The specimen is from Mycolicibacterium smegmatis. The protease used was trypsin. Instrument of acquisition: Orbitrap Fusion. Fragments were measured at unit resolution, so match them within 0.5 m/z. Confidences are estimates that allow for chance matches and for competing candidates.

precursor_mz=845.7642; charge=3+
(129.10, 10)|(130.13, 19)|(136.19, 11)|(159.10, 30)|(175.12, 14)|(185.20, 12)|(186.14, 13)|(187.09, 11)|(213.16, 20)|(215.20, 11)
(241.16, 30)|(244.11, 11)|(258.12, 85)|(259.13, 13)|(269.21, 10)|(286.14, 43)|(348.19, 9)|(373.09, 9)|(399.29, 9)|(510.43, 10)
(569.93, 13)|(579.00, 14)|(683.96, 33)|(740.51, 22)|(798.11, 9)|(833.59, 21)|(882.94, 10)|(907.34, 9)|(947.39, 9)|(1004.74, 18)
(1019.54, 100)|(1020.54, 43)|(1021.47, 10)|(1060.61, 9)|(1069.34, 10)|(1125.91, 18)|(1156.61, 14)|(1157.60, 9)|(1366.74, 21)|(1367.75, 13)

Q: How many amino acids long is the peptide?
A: 22 residues in total.

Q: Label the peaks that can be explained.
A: 175.12 is y1 +R; 1019.54 is y9; 1156.61 is y10 +H; 579.00 is y10++; 1366.74 is y12 +PL; 683.96 is y12++; 740.51 is y13++ +L; 798.11 is y14++ +D; 833.59 is y15++ +A; 882.94 is y16++ +V; 947.39 is y17++ +Q; 1004.74 is y18++ +D; 1069.34 is y19++ +E; 1125.91 is y20++ +L; 286.14 is b2 +WV; 399.29 is b3 +L; 258.12 is a2; 510.43 is y9++ or b4-H2O; 159.10 is Imm-W; 1020.54 is y9 isotope; 1157.60 is y10 isotope; 1367.75 is y12 isotope

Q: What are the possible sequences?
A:
* WVLEDQVADLPLHPGFAASWQR 0.99

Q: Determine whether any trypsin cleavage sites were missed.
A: The peptide contains none.